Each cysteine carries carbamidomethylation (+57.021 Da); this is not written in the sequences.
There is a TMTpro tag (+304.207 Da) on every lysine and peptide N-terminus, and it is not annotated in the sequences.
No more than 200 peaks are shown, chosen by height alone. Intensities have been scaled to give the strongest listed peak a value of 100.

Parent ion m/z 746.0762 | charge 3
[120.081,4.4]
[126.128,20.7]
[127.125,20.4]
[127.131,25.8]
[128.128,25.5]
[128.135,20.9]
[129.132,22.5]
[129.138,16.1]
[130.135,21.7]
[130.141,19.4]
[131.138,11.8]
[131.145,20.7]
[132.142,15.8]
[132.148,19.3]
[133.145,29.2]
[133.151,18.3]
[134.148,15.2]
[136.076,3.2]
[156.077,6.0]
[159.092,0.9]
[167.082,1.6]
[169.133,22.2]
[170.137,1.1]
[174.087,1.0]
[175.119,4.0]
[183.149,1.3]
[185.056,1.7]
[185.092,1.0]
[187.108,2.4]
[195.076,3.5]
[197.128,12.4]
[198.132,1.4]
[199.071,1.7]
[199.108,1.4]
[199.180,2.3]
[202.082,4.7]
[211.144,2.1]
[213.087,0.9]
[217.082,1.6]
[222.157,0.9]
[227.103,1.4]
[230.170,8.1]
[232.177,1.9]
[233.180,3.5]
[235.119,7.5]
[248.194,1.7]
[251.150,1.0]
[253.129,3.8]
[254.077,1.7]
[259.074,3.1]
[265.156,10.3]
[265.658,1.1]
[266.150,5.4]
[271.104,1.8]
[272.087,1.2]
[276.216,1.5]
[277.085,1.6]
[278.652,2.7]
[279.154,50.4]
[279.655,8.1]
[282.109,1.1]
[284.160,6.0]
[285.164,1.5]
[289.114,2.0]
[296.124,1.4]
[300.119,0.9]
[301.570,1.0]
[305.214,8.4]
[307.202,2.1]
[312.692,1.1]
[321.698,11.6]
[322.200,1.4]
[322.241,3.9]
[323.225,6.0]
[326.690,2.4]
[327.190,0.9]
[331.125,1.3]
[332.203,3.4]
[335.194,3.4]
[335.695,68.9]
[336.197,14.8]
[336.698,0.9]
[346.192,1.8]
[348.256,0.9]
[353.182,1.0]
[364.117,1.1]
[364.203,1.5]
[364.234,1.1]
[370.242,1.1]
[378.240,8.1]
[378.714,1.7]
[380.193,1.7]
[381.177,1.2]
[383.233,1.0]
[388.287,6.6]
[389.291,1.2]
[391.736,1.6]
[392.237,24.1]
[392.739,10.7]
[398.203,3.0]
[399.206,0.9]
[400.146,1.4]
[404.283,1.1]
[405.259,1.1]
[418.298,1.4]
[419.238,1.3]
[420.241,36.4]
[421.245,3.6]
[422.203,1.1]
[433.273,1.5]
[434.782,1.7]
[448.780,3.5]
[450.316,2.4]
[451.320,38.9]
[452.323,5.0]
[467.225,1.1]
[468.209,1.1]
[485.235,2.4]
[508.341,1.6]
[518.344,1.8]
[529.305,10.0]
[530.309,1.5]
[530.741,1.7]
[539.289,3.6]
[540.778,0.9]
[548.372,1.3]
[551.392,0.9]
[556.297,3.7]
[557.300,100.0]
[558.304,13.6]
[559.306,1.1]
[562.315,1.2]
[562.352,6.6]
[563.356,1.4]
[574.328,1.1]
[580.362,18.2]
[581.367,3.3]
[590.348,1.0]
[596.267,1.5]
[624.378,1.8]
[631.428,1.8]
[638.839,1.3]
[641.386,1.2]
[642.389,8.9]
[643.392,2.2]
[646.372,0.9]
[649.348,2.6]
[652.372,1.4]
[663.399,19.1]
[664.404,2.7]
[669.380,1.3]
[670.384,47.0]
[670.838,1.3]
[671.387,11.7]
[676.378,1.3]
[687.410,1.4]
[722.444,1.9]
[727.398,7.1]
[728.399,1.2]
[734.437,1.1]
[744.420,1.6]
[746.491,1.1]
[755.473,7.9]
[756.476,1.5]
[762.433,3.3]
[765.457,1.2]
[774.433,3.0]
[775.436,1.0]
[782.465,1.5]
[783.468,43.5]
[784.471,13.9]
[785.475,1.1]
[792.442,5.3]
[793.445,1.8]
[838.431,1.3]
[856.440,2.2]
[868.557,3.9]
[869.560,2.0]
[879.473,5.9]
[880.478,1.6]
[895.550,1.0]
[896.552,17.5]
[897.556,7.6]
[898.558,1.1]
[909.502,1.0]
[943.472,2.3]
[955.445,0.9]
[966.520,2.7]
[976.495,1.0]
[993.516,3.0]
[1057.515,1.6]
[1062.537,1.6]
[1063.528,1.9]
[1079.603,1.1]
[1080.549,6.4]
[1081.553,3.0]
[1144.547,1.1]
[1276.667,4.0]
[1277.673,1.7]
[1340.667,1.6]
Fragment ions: 451.32 is y1 +K | 580.36 is y2 +E | 727.40 is y3 +M[Oxidation] | 364.20 is y3²⁺ | 856.44 is y4 +E | 943.47 is y5 +S | 1057.52 is y6 +N | 1144.55 is y7 +S | 1340.67 is y9 +PV | 670.84 is y9²⁺ | 420.24 is b1 +D | 557.30 is b2 +H | 279.15 is b2²⁺ | 670.38 is b3 +L | 335.70 is b3²⁺ | 783.47 is b4 +L | 392.24 is b4²⁺ | 896.55 is b5 +I | 448.78 is b5²⁺ | 562.35 is y2-H2O | 663.40 is y3-CH4SO | 332.20 is y3-CH4SO²⁺ | 792.44 is y4-CH4SO | 838.43 is y4-H2O | 879.47 is y5-CH4SO | 993.52 is y6-CH4SO | 1080.55 is y7-CH4SO | 1276.67 is y9-CH4SO | 638.84 is y9-CH4SO²⁺ | 539.29 is b2-H2O | 652.37 is b3-H2O | 326.69 is b3-H2O²⁺ | 765.46 is b4-H2O | 383.23 is b4-H2O²⁺ | 529.31 is a2 | 642.39 is a3 | 755.47 is a4 | 868.56 is a5 | 169.13 is internal-PV-CO | 174.09 is internal-SN-CO | 183.15 is internal-IP-CO | 187.11 is internal-VS | 197.13 is internal-PV | 199.07 is internal-SE-H2O | 202.08 is internal-SN | 211.14 is internal-IP | 217.08 is internal-SE | 251.15 is internal-HL | 259.07 is internal-EM[Oxidation]-H2O | 266.15 is internal-PVS-H2O | 271.10 is internal-SNS-H2O | 277.09 is internal-EM[Oxidation] | 284.16 is internal-PVS | 289.11 is internal-SNS | 331.13 is internal-NSE | 364.12 is internal-SEM[Oxidation] | 364.23 is internal-HLL | 398.20 is internal-PVSN | 485.24 is internal-PVSNS | 305.21 is tag ion | 126.13 is reporter ion | 127.13 is reporter ion | 127.13 is reporter ion | 128.13 is reporter ion | 128.14 is reporter ion | 129.13 is reporter ion | 129.14 is reporter ion | 130.14 is reporter ion | 130.14 is reporter ion | 131.14 is reporter ion | 131.15 is reporter ion | 132.14 is reporter ion | 132.15 is reporter ion | 133.15 is reporter ion | 133.15 is reporter ion | 134.15 is reporter ion | 170.14 is internal-PV-CO 13C | 198.13 is internal-PV 13C | 279.66 is b2²⁺ 13C | 285.16 is internal-PVS 13C | 327.19 is b3-H2O²⁺ 13C | 336.20 is b3²⁺ 13C | 336.70 is b3²⁺ 13C2 | 392.74 is b4²⁺ 13C | 399.21 is internal-PVSN 13C | 421.25 is b1 13C | 452.32 is y1 13C | 530.31 is a2 13C | 558.30 is b2 13C | 559.31 is b2 13C2 | 563.36 is y2-H2O 13C | 581.37 is y2 13C | 643.39 is a3 13C | 664.40 is y3-CH4SO 13C | 671.39 is b3 13C | 728.40 is y3 13C | 756.48 is a4 13C | 784.47 is b4 13C | 785.48 is b4 13C2 | 793.45 is y4-CH4SO 13C | 869.56 is a5 13C | 880.48 is y5-CH4SO 13C | 897.56 is b5 13C | 898.56 is b5 13C2 | 1081.55 is y7-CH4SO 13C | 1277.67 is y9-CH4SO 13C
Interpretation: DHLLIPVSNSEM[Oxidation]EK
How sure: 99%
Modified residues: oxidation on M12; Molecular formula: C85[13C]14H164N20[15N]4O31S; Precursor mass error: +0.1 ppm; Matched intensity: 84%; Bonds covered: 12 of 13; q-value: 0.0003; From protein: N(G),N(G)-dimethylarginine dimethylaminohydrolase 1 (Ddah1, O08557); Residues: 254-267; Species: Rattus norvegicus; Observed mass: 2235.207 Da

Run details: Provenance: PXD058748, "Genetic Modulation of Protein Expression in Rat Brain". The analysed material came from Rattus norvegicus. Protease used: trypsin. The instrument was Orbitrap Fusion, and the fragmentation method was HCD.